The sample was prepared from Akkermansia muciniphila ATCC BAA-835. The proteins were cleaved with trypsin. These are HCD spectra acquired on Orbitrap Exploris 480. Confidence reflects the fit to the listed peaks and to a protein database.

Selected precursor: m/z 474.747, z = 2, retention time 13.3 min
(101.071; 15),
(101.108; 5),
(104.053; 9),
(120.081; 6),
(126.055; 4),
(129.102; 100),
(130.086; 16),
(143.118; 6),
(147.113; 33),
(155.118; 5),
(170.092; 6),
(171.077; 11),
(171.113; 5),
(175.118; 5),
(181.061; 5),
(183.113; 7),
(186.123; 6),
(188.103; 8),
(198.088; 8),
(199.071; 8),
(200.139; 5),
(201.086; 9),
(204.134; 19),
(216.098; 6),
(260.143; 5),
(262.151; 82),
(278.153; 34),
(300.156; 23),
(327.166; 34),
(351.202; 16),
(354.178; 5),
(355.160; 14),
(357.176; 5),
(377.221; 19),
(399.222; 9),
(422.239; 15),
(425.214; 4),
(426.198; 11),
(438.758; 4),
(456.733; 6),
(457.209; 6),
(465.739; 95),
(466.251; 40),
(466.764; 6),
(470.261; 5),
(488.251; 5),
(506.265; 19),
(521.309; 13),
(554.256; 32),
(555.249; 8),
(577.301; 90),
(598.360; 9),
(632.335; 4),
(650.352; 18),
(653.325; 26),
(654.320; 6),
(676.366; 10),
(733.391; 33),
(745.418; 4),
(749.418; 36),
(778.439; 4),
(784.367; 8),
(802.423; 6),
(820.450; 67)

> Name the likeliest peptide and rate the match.
1. QSGVAEVMK, near certain, 99%

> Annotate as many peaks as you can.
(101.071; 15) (a_1),
(101.108; 5) (imm K),
(104.053; 9) (imm M),
(120.081; 6) (?),
(126.055; 4) (?),
(129.102; 100) (y_1-H2O),
(130.086; 16) (y_1-NH3),
(143.118; 6) (internal VA-CO),
(147.113; 33) (y_1),
(155.118; 5) (?),
(170.092; 6) (?),
(171.077; 11) (?),
(171.113; 5) (internal VA),
(175.118; 5) (?),
(181.061; 5) (?),
(183.113; 7) (?),
(186.123; 6) (?),
(188.103; 8) (a_2),
(198.088; 8) (b_2-H2O),
(199.071; 8) (b_2-NH3),
(200.139; 5) (?),
(201.086; 9) (internal AE),
(204.134; 19) (?),
(216.098; 6) (b_2),
(260.143; 5) (y_2-H2O),
(262.151; 82) (?),
(278.153; 34) (y_2),
(300.156; 23) (internal VAE),
(327.166; 34) (?),
(351.202; 16) (?),
(354.178; 5) (b_4-H2O),
(355.160; 14) (b_4-NH3),
(357.176; 5) (internal GVAE),
(377.221; 19) (y_3),
(399.222; 9) (internal VAEV),
(422.239; 15) (?),
(425.214; 4) (b_5-H2O),
(426.198; 11) (b_5-NH3),
(438.758; 4) (?),
(456.733; 6) (?),
(457.209; 6) (?),
(465.739; 95) (prec-H2O^2),
(466.251; 40) (?),
(466.764; 6) (?),
(470.261; 5) (?),
(488.251; 5) (y_4-H2O),
(506.265; 19) (y_4),
(521.309; 13) (?),
(554.256; 32) (b_6-H2O),
(555.249; 8) (?),
(577.301; 90) (y_5),
(598.360; 9) (?),
(632.335; 4) (?),
(650.352; 18) (?),
(653.325; 26) (b_7-H2O),
(654.320; 6) (?),
(676.366; 10) (y_6),
(733.391; 33) (y_7),
(745.418; 4) (?),
(749.418; 36) (?),
(778.439; 4) (?),
(784.367; 8) (b_8-H2O),
(802.423; 6) (?),
(820.450; 67) (?)

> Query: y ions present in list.
y1, y2, y3, y4, y5, y6 and y7.